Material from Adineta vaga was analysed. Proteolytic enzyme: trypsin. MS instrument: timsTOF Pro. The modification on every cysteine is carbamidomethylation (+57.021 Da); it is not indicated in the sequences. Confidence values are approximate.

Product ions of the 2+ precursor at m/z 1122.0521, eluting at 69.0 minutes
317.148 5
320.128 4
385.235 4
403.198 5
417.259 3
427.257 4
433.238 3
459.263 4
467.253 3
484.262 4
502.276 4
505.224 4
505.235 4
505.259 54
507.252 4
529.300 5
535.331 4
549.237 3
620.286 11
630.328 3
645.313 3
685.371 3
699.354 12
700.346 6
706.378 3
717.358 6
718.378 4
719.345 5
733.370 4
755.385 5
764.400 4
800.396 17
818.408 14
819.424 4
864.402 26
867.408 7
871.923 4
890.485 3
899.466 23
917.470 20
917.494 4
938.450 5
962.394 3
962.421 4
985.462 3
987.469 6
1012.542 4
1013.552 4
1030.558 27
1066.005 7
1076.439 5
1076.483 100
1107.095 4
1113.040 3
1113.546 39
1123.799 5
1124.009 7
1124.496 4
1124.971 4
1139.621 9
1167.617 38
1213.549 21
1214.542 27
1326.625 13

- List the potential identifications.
  IGVTMSQTVLHPDMLDACVR
Match confidence: very strong, 99%

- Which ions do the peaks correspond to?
  internal-SQT at 317.15, internal-TMS at 320.13, b5-H2O at 484.26, b5 at 502.28, y4 at 505.26, y5 at 620.29, b7-H2O at 699.35, b7-NH3 at 700.35, b7 at 717.36, y6 at 733.37, b8-H2O at 800.40, b8 at 818.41, y7 at 864.40, b9-H2O at 899.47, b9 at 917.47, y8-NH3 at 962.39, b18++ at 985.46, y17++ at 987.47, b10-H2O at 1012.54, b10-NH3 at 1013.55, b10 at 1030.56, y9 at 1076.48, p-H2O++ at 1113.04, p-NH3++ at 1113.55, a11 at 1139.62, b11 at 1167.62, y10 at 1213.55, y10 isotope at 1214.54, y11 at 1326.63

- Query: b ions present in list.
  b5, b7, b8, b9, b10, b11 and b18.

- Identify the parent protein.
  glutamine--tRNA ligase (XAT740_LOCUS16948, A0A814M9M8, Adineta ricciae), residues 547 to 566 (other genes whose proteins hold it: 12).